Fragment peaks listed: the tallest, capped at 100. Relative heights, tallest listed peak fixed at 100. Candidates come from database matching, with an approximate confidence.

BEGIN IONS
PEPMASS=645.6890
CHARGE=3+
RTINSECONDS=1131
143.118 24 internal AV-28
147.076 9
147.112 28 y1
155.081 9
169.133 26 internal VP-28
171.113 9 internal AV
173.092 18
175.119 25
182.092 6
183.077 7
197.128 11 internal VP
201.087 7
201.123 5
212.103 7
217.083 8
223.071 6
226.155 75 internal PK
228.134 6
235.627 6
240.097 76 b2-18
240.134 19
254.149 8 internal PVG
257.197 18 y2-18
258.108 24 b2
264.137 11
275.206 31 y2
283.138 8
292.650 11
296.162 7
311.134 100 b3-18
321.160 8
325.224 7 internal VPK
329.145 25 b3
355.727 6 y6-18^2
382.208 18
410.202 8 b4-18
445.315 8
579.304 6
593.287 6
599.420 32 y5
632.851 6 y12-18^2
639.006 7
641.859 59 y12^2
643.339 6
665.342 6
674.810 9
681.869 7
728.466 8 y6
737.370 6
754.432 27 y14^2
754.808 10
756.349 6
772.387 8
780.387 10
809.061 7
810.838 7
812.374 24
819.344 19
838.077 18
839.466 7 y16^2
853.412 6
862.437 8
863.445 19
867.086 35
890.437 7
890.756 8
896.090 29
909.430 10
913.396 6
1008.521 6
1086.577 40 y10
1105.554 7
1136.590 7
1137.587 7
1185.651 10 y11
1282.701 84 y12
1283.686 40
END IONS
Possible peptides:
1) EQAVPKPVGGEDEPVKKK - 0.99
Calculated mass: 1934.0473 Da
Share of listed intensity explained: 57%
Cleavages seen: 10 of 17
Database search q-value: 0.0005
Protein: Large ribosomal subunit protein uL22 (DPMN_110398, A0A9D4KBY9)
Position in protein: 154-171
Organism: Dreissena polymorpha
Precursor neutral mass: 1934.045 Da
Residues whose order the peaks leave open: E1-Q2, P5-K6, G9-D12, P14-K16

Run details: The sample was sourced from Dreissena polymorpha. The peptides come from proteins digested with trypsin. Acquisition instrument: Q Exactive HF.